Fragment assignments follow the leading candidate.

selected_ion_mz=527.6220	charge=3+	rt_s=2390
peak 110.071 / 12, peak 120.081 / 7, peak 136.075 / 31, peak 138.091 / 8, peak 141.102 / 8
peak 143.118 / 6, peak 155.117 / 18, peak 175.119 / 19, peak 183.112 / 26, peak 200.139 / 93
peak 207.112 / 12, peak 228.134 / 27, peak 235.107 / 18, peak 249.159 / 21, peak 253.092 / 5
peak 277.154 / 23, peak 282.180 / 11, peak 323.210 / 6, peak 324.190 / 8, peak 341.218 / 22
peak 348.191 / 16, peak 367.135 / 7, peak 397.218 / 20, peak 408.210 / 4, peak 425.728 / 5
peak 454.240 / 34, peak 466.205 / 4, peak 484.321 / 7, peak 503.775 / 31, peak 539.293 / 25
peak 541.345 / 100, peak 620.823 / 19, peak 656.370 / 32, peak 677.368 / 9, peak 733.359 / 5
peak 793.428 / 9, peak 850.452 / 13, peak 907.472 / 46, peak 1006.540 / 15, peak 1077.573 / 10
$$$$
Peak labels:
  175.119 y1
  484.321 y4
  541.345 y5
  656.370 y6
  793.428 y7
  397.218 y7^2+
  850.452 y8
  425.728 y8^2+
  907.472 y9
  454.240 y9^2+
  1006.540 y10
  503.775 y10^2+
  1077.573 y11
  539.293 y11^2+
  620.823 y12^2+
  677.368 y13^2+
  228.134 b2
  341.218 b3
  323.210 b3-H2O
  324.190 b3-NH3
  200.139 a2
  207.112 int YA-CO
  235.107 int YA
  249.159 int LY-CO
  253.092 int HD
  277.154 int LY
  348.191 int LYA
  367.135 int GGHD
  110.071 immonium H
  136.075 immonium Y
Best candidate: NLLYAVGGHDGPLVR (confident)
PTMs: none | Chemical formula: C71H113N21O20 | Theoretical neutral mass: 1579.8471 Da | Error: -1.8 ppm | Bond coverage: 11 of 14 | Stretches of unproven order: N1-L2, P12-V14

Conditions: Source species: Homo sapiens. Fragmentation technique: HCD.